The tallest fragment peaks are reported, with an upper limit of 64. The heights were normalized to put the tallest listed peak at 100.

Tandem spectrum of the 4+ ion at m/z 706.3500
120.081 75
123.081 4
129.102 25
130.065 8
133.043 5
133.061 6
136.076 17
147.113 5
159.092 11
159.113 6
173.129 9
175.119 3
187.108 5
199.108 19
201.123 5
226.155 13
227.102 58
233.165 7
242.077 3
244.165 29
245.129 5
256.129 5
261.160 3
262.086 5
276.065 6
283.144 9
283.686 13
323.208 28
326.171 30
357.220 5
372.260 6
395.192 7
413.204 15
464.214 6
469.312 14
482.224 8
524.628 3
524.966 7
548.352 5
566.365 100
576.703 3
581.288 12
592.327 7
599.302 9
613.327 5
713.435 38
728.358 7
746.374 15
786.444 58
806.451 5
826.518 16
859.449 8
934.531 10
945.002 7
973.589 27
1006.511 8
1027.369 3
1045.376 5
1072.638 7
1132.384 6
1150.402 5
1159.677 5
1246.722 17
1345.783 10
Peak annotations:
| m/z | ion |
|---|---|
| 147.113 | y1+ +K |
| 244.165 | y2+ +P |
| 372.260 | y3+ +K |
| 469.312 | y4+ +P |
| 566.365 | y5+ +P |
| 283.686 | y5++ |
| 713.435 | y6+ +F |
| 357.220 | y6++ |
| 826.518 | y7+ +L |
| 973.589 | y8+ +F |
| 1159.677 | y10+ +SV |
| 129.102 | y1-H2O+ |
| 226.155 | y2-H2O+ |
| 323.208 | int(PPK) |
| 395.192 | int(PAPE) |
| 120.081 | Imm-F |
| 133.043 | Imm-C(cam) |
Candidate: [+42.0106]-GPPC[+57.0215]PSC[+57.0215]PAPEFLGGPSVFLFPPKPK (probable)
Modified residues: acetylation on the N-terminus, carbamidomethylation on C4 and carbamidomethylation on C7 | Formula: C133H196N30O34S2 | Error: -9.3 ppm | Explained intensity: 46% | Cleavages seen: 9 of 25 | Protein's organism: Homo sapiens | Measured neutral mass: 2821.371 Da | Residues whose order the peaks leave open: G1-P16, S17-V18

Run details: The sample was sourced from Homo sapiens. Experimental condition: tag: FLAG. Fragmentation type: HCD.